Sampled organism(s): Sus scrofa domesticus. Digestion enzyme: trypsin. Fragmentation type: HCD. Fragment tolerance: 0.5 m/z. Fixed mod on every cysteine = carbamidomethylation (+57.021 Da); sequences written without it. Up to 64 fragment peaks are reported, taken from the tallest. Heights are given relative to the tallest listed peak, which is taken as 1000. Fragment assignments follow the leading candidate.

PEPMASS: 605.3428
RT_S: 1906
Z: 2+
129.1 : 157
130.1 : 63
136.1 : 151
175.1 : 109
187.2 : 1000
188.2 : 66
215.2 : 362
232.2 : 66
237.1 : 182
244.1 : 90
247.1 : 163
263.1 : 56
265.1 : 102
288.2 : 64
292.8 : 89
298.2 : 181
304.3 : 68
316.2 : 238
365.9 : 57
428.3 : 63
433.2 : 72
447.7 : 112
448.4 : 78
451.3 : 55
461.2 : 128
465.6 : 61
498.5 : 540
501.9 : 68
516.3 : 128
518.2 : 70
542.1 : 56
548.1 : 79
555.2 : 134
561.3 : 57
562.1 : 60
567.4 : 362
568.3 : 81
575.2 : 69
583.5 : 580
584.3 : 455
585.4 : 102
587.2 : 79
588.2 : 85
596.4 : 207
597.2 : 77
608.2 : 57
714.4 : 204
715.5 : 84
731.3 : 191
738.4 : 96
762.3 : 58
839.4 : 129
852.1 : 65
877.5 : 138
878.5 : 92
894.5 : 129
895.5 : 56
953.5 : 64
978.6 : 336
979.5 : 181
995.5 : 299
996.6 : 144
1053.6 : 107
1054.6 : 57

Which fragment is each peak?
y1 +R 175.1; y2 +G 232.2; y5 +PVR 584.3; y5^2 292.8; y6 +F 731.3; y7 +Y 894.5; y7^2 447.7; y8 +T 995.5; y8^2 498.5; b2 +TI 215.2; b3 +T 316.2; b8 978.6; b9^2 +G 518.2; y6-17 714.4; y7-17 877.5; b3-18 298.2; b4-18 461.2; a2 187.2; a3 288.2; a4 451.3; prec-18^2 596.4; Y immonium 136.1; y5+i 585.4; y6-17+i 715.5; y7-17+i 878.5; y7+i 895.5; b8+i 979.5; y8+i 996.6

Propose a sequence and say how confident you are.
TITYFPVRGR
Certainty: firm, 99%

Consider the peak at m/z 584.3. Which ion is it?
At m/z 584.3: y5, corresponding to the last 5 residues (PVRGR), charge 1+.

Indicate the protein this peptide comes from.
Glutathione S-transferase P (GSTP1, P80031), residues 4 to 13 (other genes whose proteins hold it: 2).